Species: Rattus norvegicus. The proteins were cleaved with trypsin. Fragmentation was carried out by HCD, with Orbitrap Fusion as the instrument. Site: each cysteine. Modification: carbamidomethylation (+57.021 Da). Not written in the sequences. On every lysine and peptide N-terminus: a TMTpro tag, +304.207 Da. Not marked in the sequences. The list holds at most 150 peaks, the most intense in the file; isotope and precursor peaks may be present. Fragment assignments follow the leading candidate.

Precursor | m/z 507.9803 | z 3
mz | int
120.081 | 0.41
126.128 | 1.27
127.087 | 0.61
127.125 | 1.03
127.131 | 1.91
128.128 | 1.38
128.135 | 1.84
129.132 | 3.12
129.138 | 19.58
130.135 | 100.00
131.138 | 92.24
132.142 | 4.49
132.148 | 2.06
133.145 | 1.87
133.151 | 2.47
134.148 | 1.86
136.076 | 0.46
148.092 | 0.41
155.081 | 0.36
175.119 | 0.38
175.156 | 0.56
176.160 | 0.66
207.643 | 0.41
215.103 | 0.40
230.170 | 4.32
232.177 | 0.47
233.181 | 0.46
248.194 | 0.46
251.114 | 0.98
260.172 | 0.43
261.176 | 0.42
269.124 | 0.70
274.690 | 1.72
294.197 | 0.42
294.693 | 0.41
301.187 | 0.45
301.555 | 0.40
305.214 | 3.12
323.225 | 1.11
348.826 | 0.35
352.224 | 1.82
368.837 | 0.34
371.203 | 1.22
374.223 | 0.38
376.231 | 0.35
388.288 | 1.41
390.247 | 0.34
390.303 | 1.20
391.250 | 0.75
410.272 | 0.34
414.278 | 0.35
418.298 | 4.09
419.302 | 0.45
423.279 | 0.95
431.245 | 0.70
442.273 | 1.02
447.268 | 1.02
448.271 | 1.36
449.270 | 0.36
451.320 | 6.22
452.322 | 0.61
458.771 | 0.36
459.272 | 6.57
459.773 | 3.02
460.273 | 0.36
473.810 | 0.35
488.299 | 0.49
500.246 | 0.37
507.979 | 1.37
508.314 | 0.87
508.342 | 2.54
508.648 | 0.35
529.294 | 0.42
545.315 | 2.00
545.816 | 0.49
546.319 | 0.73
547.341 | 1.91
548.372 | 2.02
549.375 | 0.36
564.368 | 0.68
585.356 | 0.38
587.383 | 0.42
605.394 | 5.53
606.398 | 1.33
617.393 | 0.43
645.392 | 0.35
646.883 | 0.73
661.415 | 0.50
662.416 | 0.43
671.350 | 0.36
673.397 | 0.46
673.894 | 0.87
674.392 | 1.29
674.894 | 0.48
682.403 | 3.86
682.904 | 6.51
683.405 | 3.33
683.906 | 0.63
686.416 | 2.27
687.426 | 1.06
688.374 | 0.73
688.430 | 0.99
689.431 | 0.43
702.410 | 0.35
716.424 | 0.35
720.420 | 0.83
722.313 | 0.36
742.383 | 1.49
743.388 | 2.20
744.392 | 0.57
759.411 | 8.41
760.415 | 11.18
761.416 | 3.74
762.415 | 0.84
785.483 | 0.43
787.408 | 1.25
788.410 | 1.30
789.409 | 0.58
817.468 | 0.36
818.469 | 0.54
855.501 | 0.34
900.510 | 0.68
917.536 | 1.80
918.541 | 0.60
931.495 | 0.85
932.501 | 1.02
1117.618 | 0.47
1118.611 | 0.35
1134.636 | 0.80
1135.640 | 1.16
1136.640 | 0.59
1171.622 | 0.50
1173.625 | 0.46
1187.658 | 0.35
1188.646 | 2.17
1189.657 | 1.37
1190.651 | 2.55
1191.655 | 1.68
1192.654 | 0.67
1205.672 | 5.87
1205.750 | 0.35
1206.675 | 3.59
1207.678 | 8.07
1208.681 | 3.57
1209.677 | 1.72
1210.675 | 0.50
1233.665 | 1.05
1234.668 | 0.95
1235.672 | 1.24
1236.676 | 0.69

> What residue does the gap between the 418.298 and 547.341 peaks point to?
Observed difference: 129.043. Matching residue: glutamate (E). Residue mass: 129.043.

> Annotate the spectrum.
451.320 (y1 +K), 548.372 (y2 +P), 274.690 (y2^2), 605.394 (y3 +G), 720.420 (y4 +D), 488.299 (y6^2 +RV), 418.298 (b1 +L), 547.341 (b2 +E), 352.224 (b3^2 +R), 917.536 (b5 +VD), 459.272 (b5^2), 587.383 (y3-H2O), 702.410 (y4-H2O), 686.416 (b3-NH3), 785.483 (b4-NH3), 900.510 (b5-NH3), 390.303 (a1), 507.979 (prec^3), 371.203 (int. RVD), 500.246 (int. ERVD), 305.214 (intact tag), 126.128 (reporter), 127.125 (reporter), 127.131 (reporter), 128.128 (reporter), 128.135 (reporter), 129.132 (reporter), 129.138 (reporter), 130.135 (reporter), 131.138 (reporter), 132.142 (reporter), 132.148 (reporter), 133.145 (reporter), 133.151 (reporter), 134.148 (reporter), 419.302 (b1 isotope), 452.322 (y1 isotope), 459.773 (b5^2 isotope), 460.273 (b5^2 2nd isotope), 508.314 (prec^3 isotope), 508.648 (prec^3 2nd isotope), 549.375 (y2 isotope), 606.398 (y3 isotope), 687.426 (b3-NH3 isotope), 918.541 (b5 isotope)

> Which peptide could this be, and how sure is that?
LERVDGPK [confident, 99%]

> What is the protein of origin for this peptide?
Ras-related GTP-binding protein A (Rraga, Q63486), residues 300 to 307; it is shared, with other genes numbering 1.

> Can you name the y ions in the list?
y1, y2, y3, y4 and y6.